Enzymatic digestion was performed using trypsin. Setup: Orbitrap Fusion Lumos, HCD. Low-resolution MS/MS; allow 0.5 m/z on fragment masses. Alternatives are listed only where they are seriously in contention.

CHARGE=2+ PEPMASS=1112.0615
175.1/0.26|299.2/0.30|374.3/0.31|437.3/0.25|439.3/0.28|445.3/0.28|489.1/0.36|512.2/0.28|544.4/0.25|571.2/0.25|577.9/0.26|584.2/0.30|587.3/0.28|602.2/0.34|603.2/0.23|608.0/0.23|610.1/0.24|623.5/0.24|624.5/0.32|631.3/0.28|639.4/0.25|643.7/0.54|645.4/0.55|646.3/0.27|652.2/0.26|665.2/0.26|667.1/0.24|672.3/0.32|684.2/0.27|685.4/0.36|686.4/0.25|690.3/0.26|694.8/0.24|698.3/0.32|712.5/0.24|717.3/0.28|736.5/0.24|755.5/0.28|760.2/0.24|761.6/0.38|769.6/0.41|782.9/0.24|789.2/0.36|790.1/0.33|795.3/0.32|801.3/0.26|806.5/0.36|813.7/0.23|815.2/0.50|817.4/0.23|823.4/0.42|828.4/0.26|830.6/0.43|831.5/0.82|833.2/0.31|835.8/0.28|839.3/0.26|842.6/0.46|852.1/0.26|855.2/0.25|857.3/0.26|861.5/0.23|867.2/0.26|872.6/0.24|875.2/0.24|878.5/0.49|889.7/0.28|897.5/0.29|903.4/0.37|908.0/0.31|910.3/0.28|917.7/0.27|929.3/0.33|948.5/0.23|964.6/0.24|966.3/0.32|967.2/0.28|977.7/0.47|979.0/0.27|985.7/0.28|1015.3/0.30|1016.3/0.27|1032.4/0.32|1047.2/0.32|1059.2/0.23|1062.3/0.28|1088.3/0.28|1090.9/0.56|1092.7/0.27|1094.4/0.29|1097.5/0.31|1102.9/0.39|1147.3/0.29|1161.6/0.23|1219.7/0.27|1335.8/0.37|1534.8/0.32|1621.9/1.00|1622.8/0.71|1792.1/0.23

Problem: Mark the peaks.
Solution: 374.3: y3 +VQK; 445.3: y4 +A; 544.4: y5 +V; 645.4: y6 +T; 830.6: y8 +GQ; 977.7: y9 +F; 1090.9: y10 +L; 1534.8: y14; 1621.9: y15 +S; 1792.1: y17 +GI; 489.1: b5; 602.2: b6 +I; 889.7: b9 +SSL; 755.5: y7-H2O; 584.2: b6-H2O; 672.3: b7-NH3; 872.6: b9-NH3; 175.1: a2; 861.5: a9; 1102.9: parent-H2O(2+); 646.3: y6 isotope; 1622.8: y15 isotope

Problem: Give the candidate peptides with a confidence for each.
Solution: DSTQGISSLEDLFGQTVAVQK (almost certain, 99%)